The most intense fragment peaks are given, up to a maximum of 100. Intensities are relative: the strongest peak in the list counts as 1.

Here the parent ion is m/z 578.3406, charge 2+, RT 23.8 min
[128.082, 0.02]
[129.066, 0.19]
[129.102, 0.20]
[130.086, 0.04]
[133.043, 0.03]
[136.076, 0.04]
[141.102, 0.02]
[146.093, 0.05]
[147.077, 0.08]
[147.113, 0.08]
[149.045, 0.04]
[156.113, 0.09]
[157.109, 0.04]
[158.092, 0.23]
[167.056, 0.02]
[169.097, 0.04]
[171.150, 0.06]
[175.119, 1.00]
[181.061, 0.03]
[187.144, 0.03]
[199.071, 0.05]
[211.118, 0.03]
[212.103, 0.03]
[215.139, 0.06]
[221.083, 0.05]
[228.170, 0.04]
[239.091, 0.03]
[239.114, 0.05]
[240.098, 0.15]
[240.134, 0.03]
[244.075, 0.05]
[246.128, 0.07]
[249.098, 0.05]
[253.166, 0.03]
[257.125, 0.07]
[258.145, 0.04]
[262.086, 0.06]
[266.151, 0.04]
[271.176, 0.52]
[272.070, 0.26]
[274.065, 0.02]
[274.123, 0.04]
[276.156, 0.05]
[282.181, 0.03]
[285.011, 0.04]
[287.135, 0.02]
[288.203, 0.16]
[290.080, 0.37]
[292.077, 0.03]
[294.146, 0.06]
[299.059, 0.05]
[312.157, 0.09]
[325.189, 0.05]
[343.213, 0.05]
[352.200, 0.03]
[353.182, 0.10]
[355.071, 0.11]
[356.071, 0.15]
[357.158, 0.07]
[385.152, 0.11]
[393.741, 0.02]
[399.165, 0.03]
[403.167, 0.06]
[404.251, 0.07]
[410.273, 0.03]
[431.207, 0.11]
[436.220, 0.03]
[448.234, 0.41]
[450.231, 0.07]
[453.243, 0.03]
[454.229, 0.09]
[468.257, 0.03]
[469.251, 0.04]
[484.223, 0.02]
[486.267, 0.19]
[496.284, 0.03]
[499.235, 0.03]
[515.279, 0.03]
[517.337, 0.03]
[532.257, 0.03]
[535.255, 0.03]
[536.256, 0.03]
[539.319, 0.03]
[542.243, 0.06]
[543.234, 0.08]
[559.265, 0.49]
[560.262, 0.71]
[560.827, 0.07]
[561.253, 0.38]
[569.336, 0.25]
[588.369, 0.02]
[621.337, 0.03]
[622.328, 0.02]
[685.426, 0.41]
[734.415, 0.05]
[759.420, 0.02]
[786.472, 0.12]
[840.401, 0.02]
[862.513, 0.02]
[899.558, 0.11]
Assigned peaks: 147.113 = y1; 276.156 = y2; 404.251 = y3; 517.337 = y4; 588.369 = y5; 685.426 = y6; 343.213 = y6++; 786.472 = y7; 393.741 = y7++; 899.558 = y8; 257.125 = b2; 129.102 = y1-H2O; 130.086 = y1-NH3; 258.145 = y2-H2O; 239.114 = b2-H2O; 240.098 = b2-NH3; 352.200 = b3-H2O; 353.182 = b3-NH3; 453.243 = b4-H2O; 454.229 = b4-NH3; 621.337 = b6-H2O; 622.328 = b6-NH3; 734.415 = b7-H2O; 862.513 = b8-H2O; 496.284 = b9-H2O++; 569.336 = precursor-H2O++
First choice: QQLTPAIKEK
How sure: 99%
Next best: n/a
Mods: none; Formula: C51H90N14O16; Precursor error: +0.6 ppm; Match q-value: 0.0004; Specificity: one end was not made by the enzyme

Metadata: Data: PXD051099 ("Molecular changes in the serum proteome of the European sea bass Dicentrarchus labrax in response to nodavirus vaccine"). Sample: Dicentrarchus labrax. Conditions of this sample: material: blood serum. Digest: trypsin. Instrument | Orbitrap Exploris 480.